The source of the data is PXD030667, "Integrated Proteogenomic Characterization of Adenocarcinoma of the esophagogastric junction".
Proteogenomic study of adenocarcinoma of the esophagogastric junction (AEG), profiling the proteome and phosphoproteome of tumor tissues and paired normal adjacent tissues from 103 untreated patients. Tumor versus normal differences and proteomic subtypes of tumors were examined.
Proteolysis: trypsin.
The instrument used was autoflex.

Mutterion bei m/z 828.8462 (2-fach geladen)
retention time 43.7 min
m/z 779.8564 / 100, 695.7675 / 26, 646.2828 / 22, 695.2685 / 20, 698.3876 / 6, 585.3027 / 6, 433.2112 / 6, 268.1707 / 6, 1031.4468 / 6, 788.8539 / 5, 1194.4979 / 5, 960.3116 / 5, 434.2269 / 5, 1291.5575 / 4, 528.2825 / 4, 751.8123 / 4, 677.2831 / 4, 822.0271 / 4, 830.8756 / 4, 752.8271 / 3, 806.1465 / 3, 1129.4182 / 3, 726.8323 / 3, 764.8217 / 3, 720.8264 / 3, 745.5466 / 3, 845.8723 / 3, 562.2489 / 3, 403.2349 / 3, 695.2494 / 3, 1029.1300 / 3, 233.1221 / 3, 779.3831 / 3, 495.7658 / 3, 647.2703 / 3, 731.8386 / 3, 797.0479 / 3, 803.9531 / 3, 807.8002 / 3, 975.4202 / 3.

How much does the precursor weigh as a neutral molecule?
Applying (m/z − 1.00728) × 2 yields 1655.678 Da.

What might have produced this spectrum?
PGLPYGLS[Phospho]DDESGGGR
ID confidence: 0.99

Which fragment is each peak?
| m/z | ion |
|---|---|
| 433.21 | y5 |
| 677.28 | y7 |
| 1129.42 | y11 |
| 695.27 | y13 2+ |
| 751.81 | y14 2+ |
| 528.28 | b5 |
| 585.30 | b6 |
| 698.39 | b7 |
| 1031.45 | y11-H3PO4 |
| 1194.50 | y12-H3PO4 |
| 1291.56 | y13-H3PO4 |
| 646.28 | y13-H3PO4 2+ |
| 779.86 | precursor-H3PO4 2+ |
| 695.77 | y13 2+ isotope |

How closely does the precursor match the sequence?
Since the calculated m/z is 828.8487, the error works out to -3.0 ppm.

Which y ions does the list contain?
y5, y7, y11, y13 and y14.

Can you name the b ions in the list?
b5, b6 and b7.

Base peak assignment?
Assignment for m/z 779.8564: precursor-H3PO4 2+, i.e. the whole peptide after loss of phosphoric acid.